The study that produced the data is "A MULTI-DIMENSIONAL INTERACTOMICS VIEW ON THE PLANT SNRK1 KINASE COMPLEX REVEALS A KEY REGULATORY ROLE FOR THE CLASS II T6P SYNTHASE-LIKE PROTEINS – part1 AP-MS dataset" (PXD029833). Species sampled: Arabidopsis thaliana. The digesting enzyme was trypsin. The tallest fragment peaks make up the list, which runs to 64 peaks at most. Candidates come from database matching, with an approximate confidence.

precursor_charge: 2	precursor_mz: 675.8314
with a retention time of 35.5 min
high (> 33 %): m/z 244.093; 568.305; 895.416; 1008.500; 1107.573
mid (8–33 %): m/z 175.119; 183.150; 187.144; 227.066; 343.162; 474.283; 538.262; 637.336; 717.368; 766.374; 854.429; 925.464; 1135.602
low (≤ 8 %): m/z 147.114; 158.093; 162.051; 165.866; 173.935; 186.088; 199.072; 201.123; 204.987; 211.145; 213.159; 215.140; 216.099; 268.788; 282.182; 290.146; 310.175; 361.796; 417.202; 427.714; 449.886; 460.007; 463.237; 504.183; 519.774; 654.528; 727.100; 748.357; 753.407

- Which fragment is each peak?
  [(175.119, "y1"), (290.146, "y2"), (538.262, "y4"), (637.336, "y5"), (766.374, "y6"), (895.416, "y7"), (1008.500, "y8"), (1107.573, "y9"), (244.093, "b2"), (343.162, "b3"), (158.093, "y1-17"), (748.357, "y6-18"), (227.066, "b2-17"), (216.099, "a2"), (201.123, "int(VT)"), (213.159, "int(VL)")]

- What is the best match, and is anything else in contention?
  1. DQVLEEVTFDR 99%

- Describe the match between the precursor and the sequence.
  The calculated m/z comes out at 675.8304, for an error of +1.4 ppm.

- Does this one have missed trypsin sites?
  Missed sites: 0.